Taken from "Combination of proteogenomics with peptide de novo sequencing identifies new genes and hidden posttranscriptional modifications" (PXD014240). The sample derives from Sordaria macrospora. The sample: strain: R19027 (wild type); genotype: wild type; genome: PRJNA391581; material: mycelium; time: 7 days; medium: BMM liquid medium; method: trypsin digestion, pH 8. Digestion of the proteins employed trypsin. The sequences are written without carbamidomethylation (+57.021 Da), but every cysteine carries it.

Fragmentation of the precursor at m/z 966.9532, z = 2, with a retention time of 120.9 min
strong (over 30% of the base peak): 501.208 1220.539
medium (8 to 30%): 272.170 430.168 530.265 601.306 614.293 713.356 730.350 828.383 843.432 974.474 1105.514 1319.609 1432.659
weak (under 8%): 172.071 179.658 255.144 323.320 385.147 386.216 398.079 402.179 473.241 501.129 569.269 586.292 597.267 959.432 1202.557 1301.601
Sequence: [Glu->pyro-Glu]-EFGNALVDMMLEAGSNPR
Certainty: 0.75
Runners-up: none
Measured neutral mass: 1931.892 Da
Marked peaks: 172.071: int. GN | 255.144: y(2)-NH3+ | 272.170: y(2)+ | 386.216: y(3)+ | 402.179: a(4)+ | 430.168: b(4)+ | 473.241: y(4)+ | 501.208: b(5)+ | 530.265: y(5)+ | 597.267: b(6)-NH3+ | 601.306: y(6)+ | 614.293: b(6)+ | 713.356: b(7)+ | 730.350: y(7)+ | 828.383: b(8)+ | 843.432: y(8)+ | 959.432: b(9)+ | 974.474: y(9)+ | 1105.514: y(10)+ | 1220.539: y(11)+ | 1301.601: y(12)-H2O+ | 1319.609: y(12)+